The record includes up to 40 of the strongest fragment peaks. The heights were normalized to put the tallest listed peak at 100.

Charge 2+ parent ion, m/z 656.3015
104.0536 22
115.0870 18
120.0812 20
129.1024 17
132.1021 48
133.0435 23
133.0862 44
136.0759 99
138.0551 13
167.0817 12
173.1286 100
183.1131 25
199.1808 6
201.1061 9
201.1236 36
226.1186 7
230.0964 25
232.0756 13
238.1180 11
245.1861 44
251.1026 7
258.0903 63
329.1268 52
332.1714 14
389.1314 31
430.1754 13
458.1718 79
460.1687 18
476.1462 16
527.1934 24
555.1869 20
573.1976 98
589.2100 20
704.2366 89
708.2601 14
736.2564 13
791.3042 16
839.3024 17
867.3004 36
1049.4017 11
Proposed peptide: MPC(+57.02)AEDYLSLI (confidence 99%)
Modifications: carbamidomethylation on C3
Calculated monoisotopic mass: 1310.5887 Da
Backbone bonds with an ion: 7 of 10
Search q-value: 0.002
Measured neutral mass: 1310.588 Da
Specificity: one end was not made by the enzyme
Ion assignments: 104.0536: M immonium | 132.1021: y1 | 133.0435: C(cam) immonium | 136.0759: Y immonium | 201.1061: a2 | 245.1861: y2 | 329.1268: internal PC(+57.02)A | 389.1314: b3 | 458.1718: internal PC(+57.02)AE | 460.1687: b4 | 476.1462: internal C(+57.02)AED | 573.1976: internal PC(+57.02)AED | 589.2100: b5 | 704.2366: b6 | 736.2564: internal PC(+57.02)AEDY | 839.3024: a7 | 867.3004: b7 | 1049.4017: b9-H2O

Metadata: The digesting enzyme was trypsin. MS2 spectra: HCD, acquired on Q Exactive.